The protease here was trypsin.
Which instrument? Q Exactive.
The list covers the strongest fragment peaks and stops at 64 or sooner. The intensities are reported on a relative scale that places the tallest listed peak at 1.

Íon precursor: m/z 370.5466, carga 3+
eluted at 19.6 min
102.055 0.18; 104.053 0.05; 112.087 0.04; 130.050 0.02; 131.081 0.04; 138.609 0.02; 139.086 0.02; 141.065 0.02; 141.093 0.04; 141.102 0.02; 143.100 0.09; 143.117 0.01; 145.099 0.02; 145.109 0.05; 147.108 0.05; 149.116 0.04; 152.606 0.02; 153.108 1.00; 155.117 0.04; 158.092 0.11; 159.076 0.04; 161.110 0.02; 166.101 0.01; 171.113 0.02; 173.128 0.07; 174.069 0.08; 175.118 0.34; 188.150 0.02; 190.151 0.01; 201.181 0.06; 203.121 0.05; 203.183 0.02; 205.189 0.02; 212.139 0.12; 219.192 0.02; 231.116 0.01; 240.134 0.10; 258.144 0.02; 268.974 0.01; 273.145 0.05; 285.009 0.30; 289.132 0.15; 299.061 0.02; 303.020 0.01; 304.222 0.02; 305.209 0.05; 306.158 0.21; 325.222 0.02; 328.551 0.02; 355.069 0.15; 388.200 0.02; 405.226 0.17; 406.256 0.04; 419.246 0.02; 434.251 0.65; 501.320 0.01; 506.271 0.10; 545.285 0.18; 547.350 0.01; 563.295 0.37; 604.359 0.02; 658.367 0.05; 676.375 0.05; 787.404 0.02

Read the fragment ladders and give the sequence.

The precursor ion at m/z 370.5466 carries charge 3+, so its neutral mass is 1108.618 Da.

y ions, from the C-terminus, starting at water plus a proton (19.018):
y1 175.118: +156.100 = R
y2 306.158: +131.040 = M
y3 405.226: +99.068 = V
y4 506.271: +101.045 = T
y5 563.295: +57.024 = G
y6 676.375: +113.080 = L/I
Gap from the last y ion to MH+: 433.25 = E with the terminal +304.21

Beginning at a proton (1.007), read the b ions from the N-terminus:
b1 434.251: +433.244 = E with the terminal +304.21
b3 604.359: +170.108 = tentatively A + V, or G + L/I, order unknown

Match = (+304.21)-ELGTVMR, mass (calc.) = 1108.622 Da. Telling L from I takes more than these masses.

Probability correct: 99%
Annotated peaks: immonium E at 102.055, immonium M at 104.053, immonium R-NH3 at 112.087, GT-CO internal at 131.081, GT-H2O internal at 141.065, LG-CO internal at 143.117, y(1)-NH3 at 158.092, GT internal at 159.076, LG internal at 171.113, y(1) at 175.118, y(3)++ at 203.121, VM internal at 231.116, GTV-H2O internal at 240.134, GTV internal at 258.144, y(5)-H2O++ at 273.145, y(2)-NH3 at 289.132, y(2) at 306.158, y(3)-NH3 at 388.200, y(3) at 405.226, a(1) at 406.256, b(1) at 434.251, y(4) at 506.271, y(5)-H2O at 545.285, y(5) at 563.295, b(3) at 604.359, y(6)-H2O at 658.367, y(6) at 676.375